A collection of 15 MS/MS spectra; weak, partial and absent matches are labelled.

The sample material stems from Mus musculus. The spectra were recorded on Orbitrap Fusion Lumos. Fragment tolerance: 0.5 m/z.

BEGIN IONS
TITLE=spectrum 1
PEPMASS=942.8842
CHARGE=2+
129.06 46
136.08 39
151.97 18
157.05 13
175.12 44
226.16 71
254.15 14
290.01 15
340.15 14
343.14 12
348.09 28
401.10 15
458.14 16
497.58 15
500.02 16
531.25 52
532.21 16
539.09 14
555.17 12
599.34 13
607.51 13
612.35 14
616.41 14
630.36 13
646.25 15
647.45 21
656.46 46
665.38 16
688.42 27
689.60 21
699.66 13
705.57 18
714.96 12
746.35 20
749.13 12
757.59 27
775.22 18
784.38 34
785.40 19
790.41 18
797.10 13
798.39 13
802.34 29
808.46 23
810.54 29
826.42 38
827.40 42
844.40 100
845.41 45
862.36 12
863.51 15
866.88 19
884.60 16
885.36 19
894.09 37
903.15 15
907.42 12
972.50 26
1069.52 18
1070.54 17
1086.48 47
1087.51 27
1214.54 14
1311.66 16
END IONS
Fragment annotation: 175.12 [y1], 290.01 [y2], 531.25 [y4], 646.25 [y5], 775.22 [y6], 705.57 [y11(2+)], 157.05 [y1-18], 401.10 [y3-17], 885.36 [y7-18], 972.50 [y8-98], 1086.48 [y9-98], 1214.54 [y10-98], 1311.66 [y11-98], 656.46 [y11-98(2+)], 458.14 [b5-18], 555.17 [b6-18], 749.13 [y12(2+) or b14-98(2+)], 798.39 [b8-17 or b14(2+)], 894.09 [parent-98(2+)], 532.21 [y4 iso1], 1087.51 [y9-98 iso1]
What it could be: {"GTDDSPKNS(ph)QEDLQDR": "75%", "GTDDS(ph)PKNSQEDLQDR": "25%"}
The fragments leave the site open.

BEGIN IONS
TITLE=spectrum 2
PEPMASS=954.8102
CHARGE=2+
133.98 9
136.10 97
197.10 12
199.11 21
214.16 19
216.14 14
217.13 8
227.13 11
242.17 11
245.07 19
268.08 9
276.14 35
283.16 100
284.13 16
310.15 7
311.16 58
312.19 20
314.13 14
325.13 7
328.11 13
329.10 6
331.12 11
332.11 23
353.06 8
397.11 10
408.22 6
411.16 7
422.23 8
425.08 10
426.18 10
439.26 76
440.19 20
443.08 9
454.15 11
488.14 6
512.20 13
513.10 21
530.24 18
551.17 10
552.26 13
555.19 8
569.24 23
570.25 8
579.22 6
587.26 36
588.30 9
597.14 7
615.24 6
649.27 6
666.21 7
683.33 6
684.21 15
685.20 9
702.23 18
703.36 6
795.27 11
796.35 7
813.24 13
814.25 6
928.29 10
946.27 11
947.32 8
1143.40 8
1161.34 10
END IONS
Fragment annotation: 133.98 [y1], 311.16 [b2], 439.26 [b3], 552.26 [b4], 245.07 [y2-18], 332.11 [y3-98], 422.23 [b3-17], 702.23 [b5-17], 283.16 [a2], 411.16 [a3], 440.19 [b3 iso1]
What it could be: {"YFQIS(ph)QDEDGSES(ph)ED": "65%", "YFQIS(ph)QDEDGS(ph)ESED": "20%", "YFQISQDEDGS(ph)ES(ph)ED": "15%"}
The fragments leave the site open.
Taxon: Mus musculus

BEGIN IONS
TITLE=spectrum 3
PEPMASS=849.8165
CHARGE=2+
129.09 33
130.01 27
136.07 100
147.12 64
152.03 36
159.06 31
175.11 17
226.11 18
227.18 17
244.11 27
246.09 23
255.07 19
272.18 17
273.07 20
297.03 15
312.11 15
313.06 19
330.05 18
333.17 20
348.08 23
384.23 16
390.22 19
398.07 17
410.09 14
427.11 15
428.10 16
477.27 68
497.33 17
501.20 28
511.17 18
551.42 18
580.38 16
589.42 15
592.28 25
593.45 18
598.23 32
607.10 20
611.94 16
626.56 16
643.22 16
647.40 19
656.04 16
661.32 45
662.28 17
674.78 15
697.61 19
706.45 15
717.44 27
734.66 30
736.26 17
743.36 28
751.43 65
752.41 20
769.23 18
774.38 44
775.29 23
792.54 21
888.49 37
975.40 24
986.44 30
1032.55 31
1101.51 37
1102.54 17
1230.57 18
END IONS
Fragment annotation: 147.12 [y1], 246.09 [y2], 333.17 [y3], 390.22 [y4], 477.27 [y5], 592.28 [y6], 986.44 [y9], 159.06 [b2], 273.07 [b3], 129.09 [y1-18], 661.32 [y7-98], 774.38 [y8-98], 888.49 [y9-98], 975.40 [y10-98], 1032.55 [y11-98], 255.07 [b3-18], 384.23 [b4-18], 598.23 [a6], 662.28 [y7-98 iso1], 775.29 [y8-98 iso1]
What it could be: {"TGNES(ph)GSNLS(ph)DSGSVK": "95%"}
Taxon: Mus musculus

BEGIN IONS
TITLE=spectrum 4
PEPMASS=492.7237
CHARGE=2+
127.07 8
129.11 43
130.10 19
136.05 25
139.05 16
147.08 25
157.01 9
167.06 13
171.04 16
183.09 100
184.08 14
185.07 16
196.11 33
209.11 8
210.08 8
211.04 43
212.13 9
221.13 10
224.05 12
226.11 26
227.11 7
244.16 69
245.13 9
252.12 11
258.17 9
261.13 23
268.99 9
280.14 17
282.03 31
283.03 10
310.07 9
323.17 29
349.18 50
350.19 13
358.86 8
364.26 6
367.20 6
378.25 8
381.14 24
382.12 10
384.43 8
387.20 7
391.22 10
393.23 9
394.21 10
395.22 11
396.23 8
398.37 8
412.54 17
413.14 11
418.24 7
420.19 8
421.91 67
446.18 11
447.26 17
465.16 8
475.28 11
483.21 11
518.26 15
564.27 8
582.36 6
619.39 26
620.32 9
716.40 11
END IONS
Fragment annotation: 147.08 [y1], 261.13 [y2], 447.26 [y4], 518.26 [y5], 619.39 [y6], 716.40 [y7], 358.86 [y7(2+)], 268.99 [b2], 129.11 [y1-18], 171.04 [b2-98], 620.32 [y6 iso1]
What it could be: {"TS(ph)PTASVNK": "90%", "T(ph)SPTASVNK": "10%"}
The fragments leave the site open.
Taxon: Mus musculus

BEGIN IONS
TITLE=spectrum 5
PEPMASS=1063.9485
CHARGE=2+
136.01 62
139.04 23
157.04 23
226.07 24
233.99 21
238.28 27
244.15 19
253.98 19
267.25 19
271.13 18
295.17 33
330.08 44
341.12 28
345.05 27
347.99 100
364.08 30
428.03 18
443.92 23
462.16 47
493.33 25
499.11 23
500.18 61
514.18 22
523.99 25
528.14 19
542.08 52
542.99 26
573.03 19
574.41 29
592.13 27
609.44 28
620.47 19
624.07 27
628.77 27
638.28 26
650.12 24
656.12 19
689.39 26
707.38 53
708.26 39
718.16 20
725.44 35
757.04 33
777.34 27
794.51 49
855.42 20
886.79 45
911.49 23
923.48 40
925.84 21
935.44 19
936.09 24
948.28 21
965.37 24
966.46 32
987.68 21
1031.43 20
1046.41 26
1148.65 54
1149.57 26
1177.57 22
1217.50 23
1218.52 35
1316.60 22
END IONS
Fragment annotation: none made
What it could be: unknown

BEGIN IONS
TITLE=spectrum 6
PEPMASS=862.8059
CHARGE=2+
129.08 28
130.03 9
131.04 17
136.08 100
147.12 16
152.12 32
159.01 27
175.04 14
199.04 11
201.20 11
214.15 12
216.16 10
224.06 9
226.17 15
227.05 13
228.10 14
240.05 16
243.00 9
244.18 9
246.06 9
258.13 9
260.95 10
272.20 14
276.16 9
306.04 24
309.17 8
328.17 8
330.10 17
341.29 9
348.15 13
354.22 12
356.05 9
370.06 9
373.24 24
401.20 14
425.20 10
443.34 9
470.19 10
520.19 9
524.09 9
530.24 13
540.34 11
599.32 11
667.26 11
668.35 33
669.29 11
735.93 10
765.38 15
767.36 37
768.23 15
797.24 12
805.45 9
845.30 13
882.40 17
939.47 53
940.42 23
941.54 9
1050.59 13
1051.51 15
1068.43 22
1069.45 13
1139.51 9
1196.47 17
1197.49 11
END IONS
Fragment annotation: none made
What it could be: not identified

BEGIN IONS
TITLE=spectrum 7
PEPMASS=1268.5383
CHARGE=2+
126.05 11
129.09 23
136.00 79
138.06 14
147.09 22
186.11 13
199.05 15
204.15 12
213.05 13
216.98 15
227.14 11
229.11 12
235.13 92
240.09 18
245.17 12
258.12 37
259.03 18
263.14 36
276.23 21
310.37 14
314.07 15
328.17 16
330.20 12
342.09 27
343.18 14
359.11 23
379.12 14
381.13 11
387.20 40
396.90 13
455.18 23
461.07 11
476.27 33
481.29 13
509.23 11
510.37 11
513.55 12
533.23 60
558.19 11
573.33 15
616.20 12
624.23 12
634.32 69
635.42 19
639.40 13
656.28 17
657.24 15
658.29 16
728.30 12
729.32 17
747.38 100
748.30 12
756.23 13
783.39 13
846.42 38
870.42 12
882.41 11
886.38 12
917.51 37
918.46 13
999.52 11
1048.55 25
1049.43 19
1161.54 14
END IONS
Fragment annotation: 147.09 [y1], 276.23 [y2], 476.27 [y4], 533.23 [y5], 634.32 [y6], 747.38 [y7], 846.42 [y8], 917.51 [y9], 1048.55 [y10], 1161.54 [y11], 263.14 [b2], 129.09 [y1-18], 258.12 [y2-18], 387.20 [y3-18], 245.17 [b2-18], 235.13 [a2], 635.42 [y6 iso1], 748.30 [y7 iso1], 918.46 [y9 iso1], 1049.43 [y10 iso1]
What it could be: {"YVEDTDGSS(ph)PEDLMAVLTGAEEK": "75%", "YVEDTDGS(ph)SPEDLMAVLTGAEEK": "15%", "YVEDT(ph)DGSSPEDLMAVLTGAEEK": "5%"}
The fragments leave the site open.
Taxon: Mus musculus

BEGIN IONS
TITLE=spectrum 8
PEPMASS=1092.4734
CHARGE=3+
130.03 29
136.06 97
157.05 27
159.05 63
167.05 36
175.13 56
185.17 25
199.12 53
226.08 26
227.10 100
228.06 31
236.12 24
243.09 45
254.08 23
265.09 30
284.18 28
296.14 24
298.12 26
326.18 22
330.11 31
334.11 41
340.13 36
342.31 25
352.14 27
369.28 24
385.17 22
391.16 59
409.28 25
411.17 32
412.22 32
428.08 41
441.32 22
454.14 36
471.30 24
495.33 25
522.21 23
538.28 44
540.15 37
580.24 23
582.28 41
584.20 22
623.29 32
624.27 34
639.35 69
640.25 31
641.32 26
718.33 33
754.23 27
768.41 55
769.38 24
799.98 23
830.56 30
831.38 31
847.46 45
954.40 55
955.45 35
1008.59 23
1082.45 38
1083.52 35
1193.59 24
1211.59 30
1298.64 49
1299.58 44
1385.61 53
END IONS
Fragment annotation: 175.13 [y1], 391.16 [y3], 538.28 [y4], 639.35 [y5], 768.41 [y6], 954.40 [y7], 1082.45 [y8], 1211.59 [y9], 1298.64 [y10], 1385.61 [y11], 265.09 [b2], 352.14 [b3], 580.24 [b5], 157.05 [y1-18], 1193.59 [y9-18], 167.05 [b2-98], 254.08 [b3-98], 385.17 [b4-98], 334.11 [b3-18 or b6(2+)], 159.05 [immonium W], 640.25 [y5 iso1], 769.38 [y6 iso1], 955.45 [y7 iso1], 1299.58 [y10 iso1]
What it could be: {"S(ph)PSMPSLNQTWPELNQSSEQWETFSER": "45%", "SPS(ph)MPSLNQTWPELNQSSEQWETFSER": "30%", "SPSMPS(ph)LNQTWPELNQSSEQWETFSER": "10%", "SPSMPSLNQT(ph)WPELNQSSEQWETFSER": "5%"}
The fragments leave the site open.
Taxon: Mus musculus

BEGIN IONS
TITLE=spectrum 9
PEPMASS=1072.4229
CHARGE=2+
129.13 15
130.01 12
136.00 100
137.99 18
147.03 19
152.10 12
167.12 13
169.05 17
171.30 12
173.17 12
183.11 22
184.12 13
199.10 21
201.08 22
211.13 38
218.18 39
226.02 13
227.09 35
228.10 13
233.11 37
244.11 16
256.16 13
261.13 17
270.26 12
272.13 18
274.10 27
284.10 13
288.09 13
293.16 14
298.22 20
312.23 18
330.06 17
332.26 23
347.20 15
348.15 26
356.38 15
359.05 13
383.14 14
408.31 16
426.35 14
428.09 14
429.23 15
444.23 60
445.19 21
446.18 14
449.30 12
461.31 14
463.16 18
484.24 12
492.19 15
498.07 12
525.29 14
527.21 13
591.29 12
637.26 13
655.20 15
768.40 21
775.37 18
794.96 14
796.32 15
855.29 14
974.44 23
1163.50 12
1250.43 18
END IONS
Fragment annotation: 147.03 [y1], 218.18 [y2], 347.20 [y3], 444.23 [y4], 591.29 [y5], 211.13 [b2], 461.31 [b4], 796.32 [b7], 129.13 [y1-18], 201.08 [y2-17], 330.06 [y3-17], 775.37 [y7-98], 1163.50 [y11-98], 1250.43 [y12-98], 183.11 [a2], 768.40 [a7], 855.29 [a8 or y7-18], 136.00 [immonium Y], 445.19 [y4 iso1]
What it could be: {"LPYSDGYSDASDDS(ph)FPEAK": "80%", "LPYSDGYSDAS(ph)DDSFPEAK": "10%"}
The fragments leave the site open.
Taxon: Mus musculus

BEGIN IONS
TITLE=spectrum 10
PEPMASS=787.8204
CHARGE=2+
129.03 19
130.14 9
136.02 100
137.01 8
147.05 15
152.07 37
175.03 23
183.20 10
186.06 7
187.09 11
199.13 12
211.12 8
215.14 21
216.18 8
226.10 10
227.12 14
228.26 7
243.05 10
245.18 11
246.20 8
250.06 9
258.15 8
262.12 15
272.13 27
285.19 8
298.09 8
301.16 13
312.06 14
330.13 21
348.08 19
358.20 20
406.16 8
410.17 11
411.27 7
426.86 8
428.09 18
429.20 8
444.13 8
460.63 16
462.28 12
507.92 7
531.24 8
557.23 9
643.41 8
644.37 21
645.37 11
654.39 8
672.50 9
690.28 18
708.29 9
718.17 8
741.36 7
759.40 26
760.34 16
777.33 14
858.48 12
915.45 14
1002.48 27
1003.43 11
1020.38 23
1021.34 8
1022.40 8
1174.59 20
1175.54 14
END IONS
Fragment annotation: 262.12 [y2], 462.28 [y4], 718.17 [b8], 245.18 [y2-17], 444.13 [y4-18], 531.24 [y5-98], 644.37 [y6-98], 759.40 [y7-98], 858.48 [y8-98], 915.45 [y9-98], 1002.48 [y10-98], 1174.59 [y12-98], 285.19 [b3-18], 147.05 [a2], 175.03 [b2 or y1], 645.37 [y6-98 iso1], 760.34 [y7-98 iso1], 1003.43 [y10-98 iso1], 1175.54 [y12-98 iso1]
What it could be: {"SSQGDSGVDLS(ph)AESR": "95%"}
Taxon: Mus musculus

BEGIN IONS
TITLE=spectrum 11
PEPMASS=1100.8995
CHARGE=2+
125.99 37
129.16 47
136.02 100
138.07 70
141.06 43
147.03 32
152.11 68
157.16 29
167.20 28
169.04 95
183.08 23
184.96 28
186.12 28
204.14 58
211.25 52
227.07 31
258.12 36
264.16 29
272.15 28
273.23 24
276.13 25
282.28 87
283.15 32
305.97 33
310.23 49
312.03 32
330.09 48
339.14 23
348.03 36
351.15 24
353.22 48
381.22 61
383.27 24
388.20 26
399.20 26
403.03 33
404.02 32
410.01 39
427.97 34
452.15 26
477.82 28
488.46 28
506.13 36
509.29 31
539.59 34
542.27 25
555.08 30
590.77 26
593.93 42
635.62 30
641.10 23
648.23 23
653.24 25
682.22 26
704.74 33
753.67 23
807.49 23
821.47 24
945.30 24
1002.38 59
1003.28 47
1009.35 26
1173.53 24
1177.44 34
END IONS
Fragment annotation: none made
What it could be: no peptide assigned

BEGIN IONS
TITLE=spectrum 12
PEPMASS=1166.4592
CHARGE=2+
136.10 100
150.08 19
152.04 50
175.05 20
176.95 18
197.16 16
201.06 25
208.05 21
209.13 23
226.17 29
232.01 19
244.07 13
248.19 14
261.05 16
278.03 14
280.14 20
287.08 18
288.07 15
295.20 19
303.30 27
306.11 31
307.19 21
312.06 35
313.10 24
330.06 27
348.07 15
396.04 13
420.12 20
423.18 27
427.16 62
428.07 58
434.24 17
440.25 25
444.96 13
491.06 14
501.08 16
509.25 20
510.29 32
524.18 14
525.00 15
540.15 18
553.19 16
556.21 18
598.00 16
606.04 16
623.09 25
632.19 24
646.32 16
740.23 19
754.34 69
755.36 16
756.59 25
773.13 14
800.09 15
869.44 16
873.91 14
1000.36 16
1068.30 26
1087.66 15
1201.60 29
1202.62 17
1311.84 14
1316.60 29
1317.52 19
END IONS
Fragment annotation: 175.05 [y1], 303.30 [y2], 440.25 [y3], 553.19 [y4], 754.34 [y6], 869.44 [y7], 1000.36 [y8], 1087.66 [y9], 1201.60 [y10], 1316.60 [y11], 525.00 [b4], 423.18 [y3-17], 312.06 [b3-98], 427.16 [b4-98], 540.15 [b5-98], 755.36 [y6 iso1], 1202.62 [y10 iso1], 1317.52 [y11 iso1]
What it could be: {"NS(ph)QDIT(ph)PVDNSMDSNIHQR with an M+1 precursor": "95%"}
Taxon: Mus musculus

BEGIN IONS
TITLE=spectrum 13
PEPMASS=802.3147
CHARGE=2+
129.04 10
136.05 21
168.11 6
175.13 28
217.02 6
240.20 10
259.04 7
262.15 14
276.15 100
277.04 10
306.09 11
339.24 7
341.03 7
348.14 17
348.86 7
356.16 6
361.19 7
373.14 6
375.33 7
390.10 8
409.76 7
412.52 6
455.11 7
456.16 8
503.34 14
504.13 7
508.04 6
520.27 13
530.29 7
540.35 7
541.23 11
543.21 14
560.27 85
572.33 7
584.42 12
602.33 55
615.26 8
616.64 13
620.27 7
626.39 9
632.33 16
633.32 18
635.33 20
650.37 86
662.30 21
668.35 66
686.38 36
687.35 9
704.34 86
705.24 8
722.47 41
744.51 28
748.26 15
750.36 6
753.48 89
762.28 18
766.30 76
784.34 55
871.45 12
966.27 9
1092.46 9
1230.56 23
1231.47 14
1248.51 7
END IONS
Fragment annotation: 175.13 [y1], 276.15 [y2], 520.27 [y4], 635.33 [y5], 750.36 [y6], 966.27 [y8], 259.04 [y2-17], 373.14 [y3-18], 503.34 [y4-17], 1092.46 [y10-98], 1248.51 [y11-98], 240.20 [b3-18], 540.35 [b6-98], 620.27 [b6-18], 871.45 [b9-98], 1230.56 [b12-98], 753.48 [parent-98(2+)], 1231.47 [b12-98 iso1]
What it could be: {"ASVRGS(ph)SEDDEDTR": "55%", "AS(ph)VRGSSEDDEDTR": "25%", "ASVRGSS(ph)EDDEDTR": "20%"}
The fragments leave the site open.
Taxon: Mus musculus

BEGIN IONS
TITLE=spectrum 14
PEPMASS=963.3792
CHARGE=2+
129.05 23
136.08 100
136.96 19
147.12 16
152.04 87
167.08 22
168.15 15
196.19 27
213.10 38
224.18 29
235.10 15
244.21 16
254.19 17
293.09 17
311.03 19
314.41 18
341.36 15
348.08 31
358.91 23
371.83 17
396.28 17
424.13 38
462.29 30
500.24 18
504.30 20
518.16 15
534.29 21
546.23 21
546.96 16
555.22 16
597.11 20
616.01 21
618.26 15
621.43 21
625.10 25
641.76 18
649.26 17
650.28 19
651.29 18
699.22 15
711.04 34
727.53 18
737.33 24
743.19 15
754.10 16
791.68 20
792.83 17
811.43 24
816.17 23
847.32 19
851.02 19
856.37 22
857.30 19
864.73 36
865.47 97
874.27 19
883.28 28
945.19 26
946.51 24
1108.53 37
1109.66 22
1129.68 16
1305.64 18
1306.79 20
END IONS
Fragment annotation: none made
What it could be: not identified

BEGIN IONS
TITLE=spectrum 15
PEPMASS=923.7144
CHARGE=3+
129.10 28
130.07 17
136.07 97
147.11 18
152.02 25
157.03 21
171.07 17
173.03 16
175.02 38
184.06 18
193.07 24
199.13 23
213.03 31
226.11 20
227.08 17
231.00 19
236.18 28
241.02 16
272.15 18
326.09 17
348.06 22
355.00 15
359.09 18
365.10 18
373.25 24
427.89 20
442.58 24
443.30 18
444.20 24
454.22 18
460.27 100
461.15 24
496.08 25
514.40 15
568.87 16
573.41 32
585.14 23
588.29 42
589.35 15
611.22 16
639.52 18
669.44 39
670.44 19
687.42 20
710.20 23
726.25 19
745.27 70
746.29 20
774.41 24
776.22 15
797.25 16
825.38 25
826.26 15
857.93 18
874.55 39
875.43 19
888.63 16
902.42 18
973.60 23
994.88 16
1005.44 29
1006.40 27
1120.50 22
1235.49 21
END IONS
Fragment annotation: none made
What it could be: no peptide assigned